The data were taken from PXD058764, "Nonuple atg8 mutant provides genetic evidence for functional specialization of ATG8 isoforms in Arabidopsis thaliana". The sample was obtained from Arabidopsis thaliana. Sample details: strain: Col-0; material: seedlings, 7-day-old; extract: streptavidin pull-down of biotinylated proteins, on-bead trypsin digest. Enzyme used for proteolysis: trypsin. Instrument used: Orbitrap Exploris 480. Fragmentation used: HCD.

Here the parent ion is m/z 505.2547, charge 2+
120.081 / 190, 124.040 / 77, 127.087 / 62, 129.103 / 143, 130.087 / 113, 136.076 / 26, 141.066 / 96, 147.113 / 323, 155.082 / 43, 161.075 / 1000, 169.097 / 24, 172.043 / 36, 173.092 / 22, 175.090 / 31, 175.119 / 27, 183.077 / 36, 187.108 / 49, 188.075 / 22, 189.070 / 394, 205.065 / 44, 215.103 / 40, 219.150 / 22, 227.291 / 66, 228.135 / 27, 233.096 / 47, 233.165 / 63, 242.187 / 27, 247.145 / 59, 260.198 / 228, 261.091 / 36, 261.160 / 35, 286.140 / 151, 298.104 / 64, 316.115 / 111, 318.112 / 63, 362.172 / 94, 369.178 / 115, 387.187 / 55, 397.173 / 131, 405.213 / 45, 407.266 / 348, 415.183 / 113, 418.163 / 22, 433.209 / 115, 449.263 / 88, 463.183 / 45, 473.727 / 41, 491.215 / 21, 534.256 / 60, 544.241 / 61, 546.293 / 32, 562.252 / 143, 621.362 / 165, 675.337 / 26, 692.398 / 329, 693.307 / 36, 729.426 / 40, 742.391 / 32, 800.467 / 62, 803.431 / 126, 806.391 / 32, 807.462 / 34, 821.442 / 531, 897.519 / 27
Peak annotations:
ion	m/z
y1	147.113
y2	260.198
y3	407.266
y5	621.362
y6	692.398
y7	821.442
b2	189.070
b3	318.112
y1-18	129.103
y1-17	130.087
y2-18	242.187
y7-18	803.431
a2	161.075
internal DV-28	187.108
internal DV	215.103
internal VF-28	219.150
internal ME-28	233.096
internal FI-28	233.165
internal VF	247.145
internal ME	261.091
internal FI	261.160
internal ADV	286.140
internal EAD-18	298.104
internal EAD	316.115
internal DVF	362.172
internal EADV	415.183
internal ADVF	433.209
Imm-F	120.081
Candidate peptides:
* GMEADVFIK (very strong, 99%)
Modified residues: none | Elemental formula: C45H72N10O14S | Calculated monoisotopic mass: 1008.4950 Da | Precursor error: -0.2 ppm | Explained intensity: 74% | Backbone bonds with an ion: 6 of 8 | Precursor neutral mass: 1008.495 Da